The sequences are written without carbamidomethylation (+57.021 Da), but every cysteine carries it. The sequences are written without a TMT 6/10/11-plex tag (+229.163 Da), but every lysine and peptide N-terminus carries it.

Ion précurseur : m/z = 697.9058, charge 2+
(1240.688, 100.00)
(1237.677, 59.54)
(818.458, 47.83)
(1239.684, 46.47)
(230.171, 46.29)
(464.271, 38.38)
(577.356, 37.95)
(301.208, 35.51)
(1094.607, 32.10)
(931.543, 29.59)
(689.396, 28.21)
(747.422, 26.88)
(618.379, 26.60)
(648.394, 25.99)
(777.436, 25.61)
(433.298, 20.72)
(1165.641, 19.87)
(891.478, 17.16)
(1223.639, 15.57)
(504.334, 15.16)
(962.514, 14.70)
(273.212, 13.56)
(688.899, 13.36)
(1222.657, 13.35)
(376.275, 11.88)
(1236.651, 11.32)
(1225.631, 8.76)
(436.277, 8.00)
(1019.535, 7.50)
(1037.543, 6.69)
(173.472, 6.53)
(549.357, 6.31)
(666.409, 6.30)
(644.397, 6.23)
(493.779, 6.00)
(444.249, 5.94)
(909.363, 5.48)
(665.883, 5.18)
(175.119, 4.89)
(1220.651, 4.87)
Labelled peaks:
m/z 376.275: y1
m/z 433.298: y2
m/z 504.334: y3
m/z 618.379: y4
m/z 747.422: y5
m/z 818.458: y6
m/z 931.543: y7
m/z 1094.607: y8
m/z 301.208: b1
m/z 464.271: b2
m/z 577.356: b3
m/z 648.394: b4
m/z 777.436: b5
m/z 891.478: b6
m/z 962.514: b7
m/z 1019.535: b8
m/z 273.212: a1
m/z 436.277: a2
m/z 549.357: a3
m/z 688.899: precursor-H2O²⁺
m/z 689.396: precursor-NH3²⁺
m/z 230.171: cleaved tag
Interpretation: AYLAENAGK
Conf.: 0.99
Modified residues: only the fixed ones | Formula: C57[13C]8H105N13[15N]2O18 | Calculated mass: 1393.7971 Da | Explained intensity: 61% | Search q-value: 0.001 | Source protein: Large ribosomal subunit protein bL28c (CHLRE_06g265800v5, A8HWS8) | Species: Chlamydomonas reinhardtii

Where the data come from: Biological source: Chlamydomonas reinhardtii. Recorded for this sample: material: extracellular vesicles from culture medium. Enzyme: trypsin. The instrument in this experiment was Orbitrap Fusion; ions were fragmented by HCD.